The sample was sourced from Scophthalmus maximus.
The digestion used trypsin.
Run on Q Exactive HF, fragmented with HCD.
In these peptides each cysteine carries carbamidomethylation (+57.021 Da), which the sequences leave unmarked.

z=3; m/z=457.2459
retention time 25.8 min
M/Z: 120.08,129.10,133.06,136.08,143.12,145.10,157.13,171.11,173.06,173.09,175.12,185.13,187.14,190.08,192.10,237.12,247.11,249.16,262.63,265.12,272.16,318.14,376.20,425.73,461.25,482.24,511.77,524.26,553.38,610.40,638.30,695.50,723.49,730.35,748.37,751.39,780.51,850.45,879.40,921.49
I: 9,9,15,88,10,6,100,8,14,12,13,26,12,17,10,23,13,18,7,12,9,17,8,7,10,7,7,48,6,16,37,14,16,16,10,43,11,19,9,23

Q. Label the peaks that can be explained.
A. {"Imm-Y": 136.08, "internal AV-CO": 143.12, "internal TA-CO": 145.10, "a2": 157.13, "internal AV": 171.11, "internal TA": 173.09, "y1": 175.12, "b2": 185.13, "internal YT-CO": 237.12, "internal YT-H2O": 247.11, "y4^2+": 262.63, "internal YT": 265.12, "internal TAV": 272.16, "y6^2+": 376.20, "y7^2+": 425.73, "y8^2+": 461.25, "y9^2+": 511.77, "y4": 524.26, "y5": 638.30, "y6": 751.39, "y7": 850.45, "y8": 921.49}

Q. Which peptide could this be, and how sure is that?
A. AIYTAVLNPHDR [very strong, 99%]

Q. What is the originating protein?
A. Serine hydroxymethyltransferase (F2P81_012274, A0A6A4SH83), residues 599 to 610 (not unique: other genes encoding it, 2).